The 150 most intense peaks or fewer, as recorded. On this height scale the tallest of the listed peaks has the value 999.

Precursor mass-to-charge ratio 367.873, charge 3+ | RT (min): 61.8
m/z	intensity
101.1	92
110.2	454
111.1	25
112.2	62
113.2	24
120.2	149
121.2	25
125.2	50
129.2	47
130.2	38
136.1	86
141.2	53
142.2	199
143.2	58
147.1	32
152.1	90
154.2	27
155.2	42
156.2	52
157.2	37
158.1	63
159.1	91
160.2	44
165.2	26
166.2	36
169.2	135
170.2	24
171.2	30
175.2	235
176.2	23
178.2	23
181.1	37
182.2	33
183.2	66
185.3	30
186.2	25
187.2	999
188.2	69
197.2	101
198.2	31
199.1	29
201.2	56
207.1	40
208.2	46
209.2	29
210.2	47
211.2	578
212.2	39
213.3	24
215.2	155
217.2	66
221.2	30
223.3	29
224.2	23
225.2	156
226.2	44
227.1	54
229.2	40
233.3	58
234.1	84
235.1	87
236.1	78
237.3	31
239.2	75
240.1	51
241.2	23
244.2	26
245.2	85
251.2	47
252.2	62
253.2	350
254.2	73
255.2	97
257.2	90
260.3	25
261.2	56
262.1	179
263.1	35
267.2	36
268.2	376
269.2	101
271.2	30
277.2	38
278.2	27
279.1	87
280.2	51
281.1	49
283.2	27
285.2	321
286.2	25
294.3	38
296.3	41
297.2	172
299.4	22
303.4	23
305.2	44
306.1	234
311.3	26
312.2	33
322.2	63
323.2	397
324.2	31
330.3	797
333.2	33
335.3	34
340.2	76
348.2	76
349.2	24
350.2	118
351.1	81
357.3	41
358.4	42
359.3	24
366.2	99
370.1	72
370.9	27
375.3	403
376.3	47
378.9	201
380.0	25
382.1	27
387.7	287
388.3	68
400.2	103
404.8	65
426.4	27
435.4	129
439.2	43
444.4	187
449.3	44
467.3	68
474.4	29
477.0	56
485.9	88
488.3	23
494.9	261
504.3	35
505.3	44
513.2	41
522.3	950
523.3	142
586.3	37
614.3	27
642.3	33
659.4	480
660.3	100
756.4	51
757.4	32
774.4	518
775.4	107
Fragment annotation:
187.2 a2
522.3 y4
330.3 y5²⁺
774.4 y6
659.4 y5
110.2 Imm-H
375.3 y3
387.7 y6²⁺
494.9 y8²⁺
175.2 y1
378.9 y6-H2O²⁺
444.4 y7²⁺
262.1 y2
215.2 b2
120.2 Imm-F
523.3 y4+i
435.4 y7-H2O²⁺
775.4 y6+i
197.2 b2-H2O
660.3 y5+i
485.9 y8-H2O²⁺
376.3 y3+i
Rank 1: LTLDHFLSR (secure, 99%)
Elemental formula: C50H80N14O14; Monoisotopic mass: 1100.5978 Da; Explained intensity: 45%; Observed mass: 1100.597 Da; Order taken from the database: none

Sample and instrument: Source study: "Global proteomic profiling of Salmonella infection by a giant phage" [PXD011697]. Experimental condition: organism: Salmonella enterica serovar Typhimurium; material: cells; medium: M9CA medium with glucose. Protein digestion was performed with trypsin. The measurements were made on Orbitrap Fusion Lumos. Fragment tolerance: 0.5 m/z.